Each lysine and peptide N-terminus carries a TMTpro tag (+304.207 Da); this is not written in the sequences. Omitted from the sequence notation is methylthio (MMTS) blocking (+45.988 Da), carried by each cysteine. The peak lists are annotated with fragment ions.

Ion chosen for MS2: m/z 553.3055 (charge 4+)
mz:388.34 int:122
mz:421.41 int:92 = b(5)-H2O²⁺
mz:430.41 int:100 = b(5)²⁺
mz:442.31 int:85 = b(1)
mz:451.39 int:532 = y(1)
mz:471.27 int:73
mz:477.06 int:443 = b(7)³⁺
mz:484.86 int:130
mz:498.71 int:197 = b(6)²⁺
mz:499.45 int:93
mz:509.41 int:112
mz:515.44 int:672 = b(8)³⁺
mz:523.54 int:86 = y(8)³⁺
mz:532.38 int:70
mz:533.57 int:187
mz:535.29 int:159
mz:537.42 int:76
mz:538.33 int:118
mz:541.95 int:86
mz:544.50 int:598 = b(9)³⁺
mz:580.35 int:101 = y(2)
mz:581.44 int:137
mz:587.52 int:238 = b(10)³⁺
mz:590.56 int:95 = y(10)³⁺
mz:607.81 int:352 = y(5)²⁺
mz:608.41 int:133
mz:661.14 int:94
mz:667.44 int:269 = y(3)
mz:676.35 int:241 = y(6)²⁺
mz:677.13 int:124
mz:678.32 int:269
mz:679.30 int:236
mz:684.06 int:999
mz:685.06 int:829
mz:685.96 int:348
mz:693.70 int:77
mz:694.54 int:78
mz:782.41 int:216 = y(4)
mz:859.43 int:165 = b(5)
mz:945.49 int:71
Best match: HSNSEHKDSEK
Chance of being right: 0.99
Formula: C75[13C]21H155N21[15N]6O31 | Calculated mass: 2209.1909 Da | Share of listed intensity explained: 49% | Bonds covered: 8 of 10 | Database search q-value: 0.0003 | Organism: Homo sapiens | Neutral mass: 2209.193 Da

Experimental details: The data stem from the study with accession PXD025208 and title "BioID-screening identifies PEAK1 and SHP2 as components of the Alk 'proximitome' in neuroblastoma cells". Sample from Homo sapiens. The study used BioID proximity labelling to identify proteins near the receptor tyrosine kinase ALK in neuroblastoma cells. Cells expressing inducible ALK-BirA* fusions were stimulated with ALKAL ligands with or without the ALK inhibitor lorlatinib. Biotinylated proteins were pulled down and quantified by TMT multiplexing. Sample conditions: strain: neuroblastoma cell line expressing inducible ALK-BirA*; material: cells; extract: streptavidin pull-down of biotinylated proteins. Enzymatic digestion was performed using trypsin. Data were collected with CID fragmentation on Orbitrap Fusion Lumos. Fragment tolerance: 0.5 m/z.